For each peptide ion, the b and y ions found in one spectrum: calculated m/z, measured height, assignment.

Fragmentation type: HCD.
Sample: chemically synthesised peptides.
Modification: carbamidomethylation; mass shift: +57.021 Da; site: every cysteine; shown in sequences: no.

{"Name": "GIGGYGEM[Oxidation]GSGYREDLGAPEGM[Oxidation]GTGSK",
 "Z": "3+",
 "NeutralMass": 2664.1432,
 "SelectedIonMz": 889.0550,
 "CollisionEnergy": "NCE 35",
 "mass": [147.113,171.113,228.134,234.145,285.156,291.166,392.214,440.197,448.219,449.235,475.716,505.241,596.271,634.283,651.283,653.292,760.854,773.317,782.335,842.386,870.896,879.388,914.413,942.923,950.425,1007.446,1016.441,1035.447,1080.962,1109.473,1120.530,1187.999,1191.005,1216.510,1219.515,1248.026,1545.627],
 "RelativeIntensity": [219,673,259,246,309,577,315,834,52,694,40,23,113,38,57,448,44,41,167,22,131,999,69,268,115,280,133,59,32,170,128,64,31,323,27,80,24],
 "ann": ["y1","b2","b3","y2","b4","y3","y4","y9²⁺","b5","y5","y10²⁺","b6","y6","b7","b13²⁺","y7","y15²⁺","b15²⁺","y8","y16²⁺","y17²⁺","y9","y18²⁺","y19²⁺","y10","y11","y20²⁺","b21²⁺","y21²⁺","y22²⁺","y12","b24²⁺","y23²⁺","b25²⁺","y24²⁺","y25²⁺","b15"]}

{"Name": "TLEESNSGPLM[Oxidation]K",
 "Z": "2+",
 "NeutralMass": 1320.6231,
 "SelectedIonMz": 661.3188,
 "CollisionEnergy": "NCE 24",
 "mass": [147.113,215.139,294.148,344.182,381.694,407.232,425.210,473.224,489.732,504.285,554.253,560.256,561.307,610.795,648.339,674.299,761.331,762.381,818.353,849.413,978.456,1028.490,1107.499,1175.525,1220.583],
 "RelativeIntensity": [112,728,131,255,3,13,20,164,13,238,329,46,273,106,224,27,55,210,33,482,522,25,999,34,12],
 "ann": ["y1","b2","y2","b3","y7²⁺","y3","y8²⁺","b4","y9²⁺","y4","y10²⁺","b5","y5","y11²⁺","y6","b6","b7","y7","b8","y8","y9","b10","y10","b11","y11"]}

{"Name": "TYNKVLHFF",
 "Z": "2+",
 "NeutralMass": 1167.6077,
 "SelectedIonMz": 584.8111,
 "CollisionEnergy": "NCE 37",
 "mass": [166.086,265.118,313.155,360.208,428.737,450.214,452.756,507.256,563.298,606.325,662.366,719.409,790.461,856.468,904.504,1003.536],
 "RelativeIntensity": [999,379,531,65,144,583,96,132,200,221,133,252,167,199,222,86],
 "ann": ["y1","b2","y2","b6²⁺","b7²⁺","y3","y7²⁺","b4","y4","b5","y5","b6","y6","b7","y7","b8"]}

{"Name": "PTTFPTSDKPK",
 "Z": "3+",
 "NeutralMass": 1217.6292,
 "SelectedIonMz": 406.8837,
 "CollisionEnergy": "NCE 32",
 "mass": [147.113,186.634,199.108,244.166,287.663,300.155,338.187,372.261,386.714,447.224,460.248,487.287,510.772,536.769,544.277,561.295,574.320,645.324,675.367,772.420,919.488,975.478],
 "RelativeIntensity": [145,5,325,999,65,674,7,362,242,731,41,183,3,8,22,7,703,8,344,225,26,6],
 "ann": ["y1","y3²⁺","b2","y2","y5²⁺","b3","y6²⁺","y3","y7²⁺","b4","y8²⁺","y4","y9²⁺","b10²⁺","b5","y10²⁺","y5","b6","y6","y7","y8","b9"]}

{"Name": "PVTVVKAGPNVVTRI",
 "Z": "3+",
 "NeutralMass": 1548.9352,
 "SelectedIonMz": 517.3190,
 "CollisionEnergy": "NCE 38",
 "mass": [132.102,197.128,288.203,298.176,389.251,397.245,399.745,425.263,428.256,463.775,488.319,496.313,527.822,577.356,587.388,624.408,626.890,677.414,695.445,701.430,726.948,752.466,798.483,855.505,926.542,1054.637,1153.705,1252.774],
 "RelativeIntensity": [11,496,40,179,145,59,46,4,15,5,288,18,510,192,116,4,30,124,6,83,30,9,265,724,999,370,181,12],
 "ann": ["y1","b2","y2","b3","y3","b4","y7²⁺","b9²⁺","y8²⁺","y9²⁺","y4","b5","y10²⁺","y11²⁺","y5","b6","y12²⁺","y13²⁺","b7","y6","y14²⁺","b8","y7","y8","y9","y10","y11","y12"]}

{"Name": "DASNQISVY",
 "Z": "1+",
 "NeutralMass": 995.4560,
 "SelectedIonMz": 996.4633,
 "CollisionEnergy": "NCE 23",
 "mass": [187.071,274.103,281.150,368.182,388.146,481.266,516.205,609.324,629.289,716.321,723.367,810.399,815.389],
 "RelativeIntensity": [11,15,6,4,46,27,628,59,999,291,30,20,514],
 "ann": ["b2","b3","y2","y3","b4","y4","b5","y5","b6","b7","y6","y7","b8"]}

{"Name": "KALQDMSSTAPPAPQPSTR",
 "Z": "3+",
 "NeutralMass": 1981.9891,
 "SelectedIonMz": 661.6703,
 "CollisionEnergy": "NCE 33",
 "mass": [175.119,200.139,276.167,313.223,343.185,363.199,378.704,387.694,427.230,441.282,460.251,475.756,556.309,588.310,685.363,687.349,756.400,774.381,853.453,861.413,892.436,927.954,950.505,962.461,1033.498],
 "RelativeIntensity": [209,17,40,14,192,19,17,39,97,18,171,999,50,28,310,51,80,50,380,21,21,23,224,24,100],
 "ann": ["y1","b2","y2","b3","y6²⁺","y3","y7²⁺","b7²⁺","y8²⁺","b4","y4","y9²⁺","b5","y5","y6","b6","y7","b7","y8","b8","y17²⁺","y18²⁺","y9","b9","b10"]}

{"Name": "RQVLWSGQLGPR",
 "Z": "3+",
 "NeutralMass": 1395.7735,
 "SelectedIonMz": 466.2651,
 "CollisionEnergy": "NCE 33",
 "mass": [136.589,165.100,175.119,221.642,249.163,272.172,285.167,285.672,329.193,342.203,384.235,385.719,442.277,450.738,497.319,534.801,563.312,570.336,627.357,683.399,714.389,770.431,827.452,900.469,955.511,1013.553],
 "RelativeIntensity": [4,9,160,23,32,130,130,9,803,75,491,24,644,5,999,10,9,190,499,304,577,103,92,141,119,4],
 "ann": ["y2²⁺","y3²⁺","y1","y4²⁺","b4²⁺","y2","b2","y5²⁺","y3","b5²⁺","b3","b6²⁺","y4","y8²⁺","b4","b9²⁺","b10²⁺","y5","y6","b5","y7","b6","b7","y8","b8","y9"]}